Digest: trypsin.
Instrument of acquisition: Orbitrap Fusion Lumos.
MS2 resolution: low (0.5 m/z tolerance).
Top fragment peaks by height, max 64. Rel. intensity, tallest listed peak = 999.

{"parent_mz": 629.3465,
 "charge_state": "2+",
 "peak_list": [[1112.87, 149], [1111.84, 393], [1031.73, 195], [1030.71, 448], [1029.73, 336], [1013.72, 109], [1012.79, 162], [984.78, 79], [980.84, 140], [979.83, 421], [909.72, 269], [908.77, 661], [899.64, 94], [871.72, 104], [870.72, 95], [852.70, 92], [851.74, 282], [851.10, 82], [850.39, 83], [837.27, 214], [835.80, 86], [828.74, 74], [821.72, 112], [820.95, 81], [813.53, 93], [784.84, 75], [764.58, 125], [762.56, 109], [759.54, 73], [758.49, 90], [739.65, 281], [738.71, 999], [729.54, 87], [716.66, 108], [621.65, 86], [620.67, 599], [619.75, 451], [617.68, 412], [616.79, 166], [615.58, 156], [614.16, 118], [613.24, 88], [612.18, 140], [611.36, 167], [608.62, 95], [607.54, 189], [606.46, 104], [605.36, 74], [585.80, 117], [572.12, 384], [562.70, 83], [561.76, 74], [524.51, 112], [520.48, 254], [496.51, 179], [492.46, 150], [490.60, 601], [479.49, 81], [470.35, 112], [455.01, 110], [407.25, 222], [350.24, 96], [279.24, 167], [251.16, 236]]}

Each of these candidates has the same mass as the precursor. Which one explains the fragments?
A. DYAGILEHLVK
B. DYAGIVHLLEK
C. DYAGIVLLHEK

Answer: A

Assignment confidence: 99%
Annotation:
b2+ 279.24
b3+ 350.24
b4+ 407.25
y8++ 455.01
y4-NH3+ 479.49
y9++ 490.60
a5+ 492.46
y4+ 496.51
b5+ 520.48
y10++ 572.12
y5-H2O+ 607.54
y5-H2O+ isotope 608.62
b6-H2O+ 615.58
parent-H2O++ 620.67
y6+ 738.71
y6+ isotope 739.65
b7+ 762.56
y7+ 851.74
y7+ isotope 852.70
b8+ 899.64
y8+ 908.77
y8+ isotope 909.72
y9+ 979.83
y9+ isotope 980.84
a9+ 984.78
b9+ 1012.79
b9+ isotope 1013.72
b10+ 1111.84
b10+ isotope 1112.87